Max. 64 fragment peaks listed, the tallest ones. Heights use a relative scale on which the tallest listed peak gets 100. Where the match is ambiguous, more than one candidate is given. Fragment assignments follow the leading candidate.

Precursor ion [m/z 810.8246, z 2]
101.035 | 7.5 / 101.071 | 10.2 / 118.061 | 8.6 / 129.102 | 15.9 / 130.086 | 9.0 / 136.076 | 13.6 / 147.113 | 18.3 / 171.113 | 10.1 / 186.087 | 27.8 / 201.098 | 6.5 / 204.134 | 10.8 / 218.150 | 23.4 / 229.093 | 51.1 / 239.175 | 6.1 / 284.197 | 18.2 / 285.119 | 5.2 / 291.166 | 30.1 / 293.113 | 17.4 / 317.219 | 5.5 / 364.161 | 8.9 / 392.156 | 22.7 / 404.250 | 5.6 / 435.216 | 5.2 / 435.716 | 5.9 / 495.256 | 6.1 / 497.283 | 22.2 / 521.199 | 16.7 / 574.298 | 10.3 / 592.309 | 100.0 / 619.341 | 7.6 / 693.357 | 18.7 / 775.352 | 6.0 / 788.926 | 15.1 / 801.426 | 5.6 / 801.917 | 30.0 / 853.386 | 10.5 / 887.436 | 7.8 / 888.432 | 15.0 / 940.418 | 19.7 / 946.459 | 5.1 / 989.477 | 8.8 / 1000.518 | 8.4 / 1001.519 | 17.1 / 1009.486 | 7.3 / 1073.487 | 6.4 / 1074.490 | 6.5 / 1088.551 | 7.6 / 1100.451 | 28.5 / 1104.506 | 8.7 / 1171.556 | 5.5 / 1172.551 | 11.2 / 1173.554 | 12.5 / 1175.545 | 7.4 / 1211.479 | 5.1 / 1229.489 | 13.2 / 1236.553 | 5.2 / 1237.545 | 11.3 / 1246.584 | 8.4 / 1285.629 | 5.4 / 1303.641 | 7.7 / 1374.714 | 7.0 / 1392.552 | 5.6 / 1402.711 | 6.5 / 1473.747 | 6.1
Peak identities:
y_1	147.11
y_2	204.13
y_3	291.17
y_5	495.26
y_6	592.31
y_7	693.36
y_8	853.39
y_9	940.42
y_10	1100.45
y_11	1229.49
y_12	1392.55
b_1	101.04
b_2	229.09
b_3	392.16
b_4	521.20
y_1-H2O	129.10
y_1-NH3	130.09
y_6-H2O	574.30
y_11-H2O	1211.48
a_2	201.10
a_3	364.16
internal YE	293.11
immonium Q	101.07
immonium Y	136.08
Sequence: [Carbamyl]-GQYEC[Carbamidomethyl]SC[Carbamidomethyl]TPGFSGK - 90%
Chemical formula: C66H97N19O25S2
Theoretical neutral mass: 1619.6344 Da
Intensity explained: 53%
Bonds covered: 12 of 13
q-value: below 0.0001
Protein match: Protein delta homolog 1 (Dlk1, Q09163)
Residues: 109-122
Taxon: Mus musculus
Stretches of unproven order: G10-F11

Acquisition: Sample from Mus musculus. Digestion: trypsin. Fragmented using HCD.